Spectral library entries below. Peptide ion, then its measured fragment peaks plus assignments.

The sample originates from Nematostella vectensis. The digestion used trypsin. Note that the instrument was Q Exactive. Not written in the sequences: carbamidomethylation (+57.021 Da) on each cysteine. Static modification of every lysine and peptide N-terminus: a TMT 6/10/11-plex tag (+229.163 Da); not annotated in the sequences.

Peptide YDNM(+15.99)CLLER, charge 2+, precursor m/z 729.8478
102.055[2] (imm E)
110.071[2]
112.087[2] (imm R-NH3)
116.070[2]
133.042[4] (imm C(cam))
136.075[7] (imm Y)
140.046[2]
158.092[3] (y1-NH3)
175.118[24] (y1)
176.159[2]
188.159[2]
230.169[18] (whole tag)
243.132[1]
248.180[7]
269.123[2]
287.134[2] (y2-NH3)
304.160[2] (y2)
353.172[3]
361.685[1]
365.237[3] (a1)
367.227[2]
376.274[2]
385.171[2]
387.683[1]
393.232[3] (b1)
393.684[2]
400.218[2] (y3-NH3)
417.244[1] (y3)
433.295[1]
466.294[2]
471.254[1]
508.258[12] (b2)
530.327[2] (y4)
594.305[3] (a3)
618.311[2]
622.301[4] (b3)
639.335[13]
652.342[3]
655.320[11]
662.329[4]
676.833[1]
690.359[2] (y5)
705.336[2] (b4-CH4SO)
720.844[1] (p-H2O²⁺)
722.331[4]
773.392[2] (y6-CH4SO)
774.359[2]
837.371[1]
865.365[5] (b5-CH4SO)
870.410[1]
887.437[10] (y7-CH4SO)
929.366[2] (b5)
950.457[2]
978.452[7] (b6-CH4SO)
1002.463[4] (y8-CH4SO)
1042.448[2] (b6)
1091.533[3] (b7-CH4SO)
1120.529[1]
1165.526[4]
1219.537[2]
1220.566[4]
1236.562[8]
1237.558[23]
1283.544[1]
1291.626[3]
1301.562[2]
1376.679[2]
1394.687[100]
Assignment confidence: 99%